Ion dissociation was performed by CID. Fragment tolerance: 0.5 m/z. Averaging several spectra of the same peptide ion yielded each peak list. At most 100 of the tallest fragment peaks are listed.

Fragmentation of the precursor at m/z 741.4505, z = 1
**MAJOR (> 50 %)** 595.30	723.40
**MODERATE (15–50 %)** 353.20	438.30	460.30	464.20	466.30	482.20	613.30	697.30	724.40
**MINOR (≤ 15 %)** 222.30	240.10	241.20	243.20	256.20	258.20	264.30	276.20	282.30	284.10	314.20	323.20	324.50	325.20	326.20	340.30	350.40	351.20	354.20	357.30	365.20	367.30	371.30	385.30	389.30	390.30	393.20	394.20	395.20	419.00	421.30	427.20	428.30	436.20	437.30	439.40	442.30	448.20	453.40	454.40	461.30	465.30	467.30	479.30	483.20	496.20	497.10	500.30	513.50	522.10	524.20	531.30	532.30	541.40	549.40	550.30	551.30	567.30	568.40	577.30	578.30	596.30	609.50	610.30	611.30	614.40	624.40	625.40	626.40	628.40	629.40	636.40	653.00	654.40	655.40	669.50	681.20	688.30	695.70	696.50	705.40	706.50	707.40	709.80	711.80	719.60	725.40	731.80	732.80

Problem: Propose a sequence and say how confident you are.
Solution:
  LPAALEK [0.90]
  LPAAIEK [0.05]

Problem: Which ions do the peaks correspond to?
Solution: 389.30 y3; 460.30 y4; 531.30 y5; 628.40 y6; 353.20 b4; 466.30 b5; 595.30 b6; 325.20 a4; 438.30 a5; 567.30 a6; 723.40 parent-H2O; 354.20 b4 isotope; 390.30 y3 isotope; 461.30 y4 isotope; 467.30 b5 isotope; 532.30 y5 isotope; 596.30 b6 isotope; 629.40 y6 isotope

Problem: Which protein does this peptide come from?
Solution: Outer membrane protein assembly factor BamC (bamC, P0A903), residues 255 to 261 (other genes whose proteins hold it: 1).